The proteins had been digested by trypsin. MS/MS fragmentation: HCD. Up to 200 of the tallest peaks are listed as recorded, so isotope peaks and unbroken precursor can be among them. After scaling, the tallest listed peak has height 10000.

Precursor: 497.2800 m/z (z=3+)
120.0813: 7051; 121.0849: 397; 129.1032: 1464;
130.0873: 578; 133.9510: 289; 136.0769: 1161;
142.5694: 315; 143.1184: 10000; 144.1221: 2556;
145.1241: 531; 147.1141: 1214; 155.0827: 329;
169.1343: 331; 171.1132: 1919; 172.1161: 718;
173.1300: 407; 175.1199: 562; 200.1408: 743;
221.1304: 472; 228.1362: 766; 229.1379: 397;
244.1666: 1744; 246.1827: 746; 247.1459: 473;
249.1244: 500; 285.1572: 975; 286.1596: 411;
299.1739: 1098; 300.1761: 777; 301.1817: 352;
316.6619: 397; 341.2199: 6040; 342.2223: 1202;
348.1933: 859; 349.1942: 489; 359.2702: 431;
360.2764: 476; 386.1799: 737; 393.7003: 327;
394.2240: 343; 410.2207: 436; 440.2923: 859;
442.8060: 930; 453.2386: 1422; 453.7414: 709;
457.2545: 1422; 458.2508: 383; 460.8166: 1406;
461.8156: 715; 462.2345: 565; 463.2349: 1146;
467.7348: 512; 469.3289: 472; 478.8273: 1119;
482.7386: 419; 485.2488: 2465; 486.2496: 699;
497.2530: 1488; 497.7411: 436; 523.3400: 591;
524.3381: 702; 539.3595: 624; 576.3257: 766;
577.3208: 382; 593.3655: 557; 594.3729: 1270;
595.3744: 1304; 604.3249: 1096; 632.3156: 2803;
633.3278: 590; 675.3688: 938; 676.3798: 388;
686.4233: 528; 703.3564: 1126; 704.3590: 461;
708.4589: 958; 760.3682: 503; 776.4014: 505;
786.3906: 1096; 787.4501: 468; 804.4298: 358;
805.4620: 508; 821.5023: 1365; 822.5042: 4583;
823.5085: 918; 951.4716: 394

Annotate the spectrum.
  120.0813 immonium F
  121.0849 immonium F iso1
  129.1032 y1-H2O
  130.0873 y1-NH3
  147.1141 y1
  171.1132 y3^2
  244.1666 y2
  316.6619 b6^2
  341.2199 y3
  342.2223 y3 iso1
  348.1933 internal TFV
  386.1799 b4
  393.7003 b8-H2O^2
  440.2923 y4
  457.2545 a5
  485.2488 b5
  486.2496 b5 iso1
  539.3595 y5
  604.3249 a6
  632.3156 b6
  686.4233 y6
  703.3564 b7
  704.3590 b7 iso1
  786.3906 b8-H2O
  951.4716 b9

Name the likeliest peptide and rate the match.
RDGGVFATFVVPPK, probability 99%

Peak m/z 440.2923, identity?
The identity of the m/z 440.2923 peak is y4: the last 4 residues (VPPK), charge 1+.

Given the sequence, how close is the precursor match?
Expected m/z 497.2769; deviation +6.2 ppm.

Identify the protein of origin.
Mitochondrial escape protein 2 (YME2, P32843), residues 136 to 149.

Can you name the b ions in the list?
b4, b5, b6, b7 and b9.